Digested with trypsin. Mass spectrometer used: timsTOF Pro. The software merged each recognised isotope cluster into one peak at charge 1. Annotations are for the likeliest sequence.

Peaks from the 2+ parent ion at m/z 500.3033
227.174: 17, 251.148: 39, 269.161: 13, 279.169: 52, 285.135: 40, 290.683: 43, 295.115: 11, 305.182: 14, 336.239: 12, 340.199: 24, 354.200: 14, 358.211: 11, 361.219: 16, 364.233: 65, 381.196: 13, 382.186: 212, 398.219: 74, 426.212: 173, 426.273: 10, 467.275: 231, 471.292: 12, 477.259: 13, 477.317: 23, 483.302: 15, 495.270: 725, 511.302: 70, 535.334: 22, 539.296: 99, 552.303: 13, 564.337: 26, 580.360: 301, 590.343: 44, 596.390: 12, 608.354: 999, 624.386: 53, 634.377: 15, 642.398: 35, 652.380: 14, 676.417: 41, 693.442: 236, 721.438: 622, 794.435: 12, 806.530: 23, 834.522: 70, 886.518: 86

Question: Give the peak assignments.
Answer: 279.169 y2; 642.398 y5; 886.518 y7; 358.211 b3; 495.270 b4; 608.354 b5; 721.438 b6; 361.219 b6++; 834.522 b7; 340.199 b3-H2O; 477.259 b4-H2O; 590.343 b5-H2O; 467.275 a4; 580.360 a5; 693.442 a6; 806.530 a7; 227.174 int(LI); 251.148 int(HL); 285.135 int(FH); 364.233 int(HLI); 382.186 int(PFH); 398.219 int(FHL); 477.317 int(HLIL); 511.302 int(FHLI)

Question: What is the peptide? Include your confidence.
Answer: LPFHLILF
Est. probability: 0.99

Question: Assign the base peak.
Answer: m/z 608.354 = b5; the first 5 residues (LPFHL), charge 1+.

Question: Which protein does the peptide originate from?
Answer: Kinetochore-associated protein 1 (Kntc1, Q8C3Y4), residues 1590 to 1597.

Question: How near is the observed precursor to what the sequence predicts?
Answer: The theoretical m/z is 500.3049, which gives an error of -3.3 ppm.

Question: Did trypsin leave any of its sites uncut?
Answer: The peptide contains none.